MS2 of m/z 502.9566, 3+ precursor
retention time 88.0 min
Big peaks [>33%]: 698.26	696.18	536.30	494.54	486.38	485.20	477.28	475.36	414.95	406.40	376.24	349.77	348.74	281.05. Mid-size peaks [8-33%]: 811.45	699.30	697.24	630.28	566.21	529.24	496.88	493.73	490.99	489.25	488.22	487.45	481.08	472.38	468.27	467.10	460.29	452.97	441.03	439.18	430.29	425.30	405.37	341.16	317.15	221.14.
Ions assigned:
- 376.24: y1+
- 536.30: y2+
- 696.18: y3+
- 348.74: y3++
- 405.37: y4++
- 698.26: b4+
- 811.45: b5+
- 406.40: b5++
- 486.38: b6++
- 566.21: b7++
- 477.28: b6-H2O++
- 496.88: parent-H2O+++
- 697.24: y3+ isotope
- 699.30: b4+ isotope
Candidate peptides:
  (tmt)-VLQQLC(cam)C(cam)K(tmt): 99%
Modified residues: a TMT 6/10/11-plex tag on the N-terminus, carbamidomethylation on C6, carbamidomethylation on C7 and a TMT 6/10/11-plex tag on K8; Formula: C59[13C]8H117N15[15N]2O17S2; Error: +1.1 ppm; Explained intensity: 43%; Backbone bonds with an ion: 4 of 7; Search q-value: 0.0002; Source protein: Isoform PC6A of Proprotein convertase subtilisin/kexin type 5 (PCSK5, Q92824-2); Residues: 900-907; Residues the ladder does not order: V1-Q4

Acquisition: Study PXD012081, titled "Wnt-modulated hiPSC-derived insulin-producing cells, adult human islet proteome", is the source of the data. The sample was prepared from Homo sapiens. Sample conditions: run type: fraction series; material: hiPSC-derived pancreatic endocrine cells and adult pancreatic islets (mixed in TMT pool); extract: basic pH reversed-phase peptide fraction. Protease used: trypsin. How were the spectra acquired? On Orbitrap Fusion, using CID. Expect fragment mass errors of up to 0.5 m/z.